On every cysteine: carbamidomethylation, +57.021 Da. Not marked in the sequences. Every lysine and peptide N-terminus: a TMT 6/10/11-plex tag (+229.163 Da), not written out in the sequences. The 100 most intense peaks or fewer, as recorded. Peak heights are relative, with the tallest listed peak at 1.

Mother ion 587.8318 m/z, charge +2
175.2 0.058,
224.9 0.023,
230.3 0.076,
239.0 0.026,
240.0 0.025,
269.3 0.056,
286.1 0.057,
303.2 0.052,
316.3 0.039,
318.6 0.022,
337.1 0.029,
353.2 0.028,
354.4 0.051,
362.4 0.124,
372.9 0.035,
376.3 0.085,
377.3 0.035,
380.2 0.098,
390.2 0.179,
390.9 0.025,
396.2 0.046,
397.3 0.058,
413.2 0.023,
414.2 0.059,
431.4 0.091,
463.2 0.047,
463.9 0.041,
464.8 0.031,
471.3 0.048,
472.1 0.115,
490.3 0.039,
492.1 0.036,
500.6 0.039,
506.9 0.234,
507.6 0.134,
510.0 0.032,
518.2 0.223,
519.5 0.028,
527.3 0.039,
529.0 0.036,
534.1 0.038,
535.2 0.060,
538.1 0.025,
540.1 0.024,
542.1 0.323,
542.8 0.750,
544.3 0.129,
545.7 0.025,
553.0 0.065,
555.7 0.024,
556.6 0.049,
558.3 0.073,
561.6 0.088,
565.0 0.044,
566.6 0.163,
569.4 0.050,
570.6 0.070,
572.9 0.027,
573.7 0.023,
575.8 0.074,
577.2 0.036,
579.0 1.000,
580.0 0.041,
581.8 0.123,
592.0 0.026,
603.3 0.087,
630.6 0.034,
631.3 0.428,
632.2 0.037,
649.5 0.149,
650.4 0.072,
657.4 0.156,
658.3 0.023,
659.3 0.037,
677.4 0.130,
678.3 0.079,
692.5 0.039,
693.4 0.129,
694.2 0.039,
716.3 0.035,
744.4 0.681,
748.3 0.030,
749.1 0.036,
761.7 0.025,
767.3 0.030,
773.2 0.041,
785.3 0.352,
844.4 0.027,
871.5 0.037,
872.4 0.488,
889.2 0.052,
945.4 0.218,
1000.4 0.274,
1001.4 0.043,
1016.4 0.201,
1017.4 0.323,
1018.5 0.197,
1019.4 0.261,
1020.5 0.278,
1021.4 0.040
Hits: {"CQLLQQR": "firm"}
Chemical formula: C46[13C]4H88N15[15N]O14S; Monoisotopic mass: 1173.6491 Da; Mass error: -0.1 ppm; Cleavages seen: 6 of 6; Protein's organism: Mus musculus; Precursor neutral mass: 1173.649 Da
Explained peaks: 579.0 is prec-H2O(2+), 744.4 is b4, 872.4 is b5, 631.3 is b3, 785.3 is y6, 1000.4 is b6, 518.2 is b2, 390.2 is b1, 657.4 is y5, 544.3 is y4, 431.4 is y3, 603.3 is a3, 175.2 is y1, 286.1 is y2-NH3, 303.2 is y2, 1001.4 is b6+i, 490.3 is a2, 632.2 is b3+i, 413.2 is y3-H2O, 658.3 is y5+i

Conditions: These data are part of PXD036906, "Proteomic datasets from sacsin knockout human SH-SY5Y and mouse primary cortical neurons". The material is from Mus musculus. Protein digestion was performed with trypsin. Fragmentation was done with CID. MS2 resolution: low (0.5 m/z tolerance).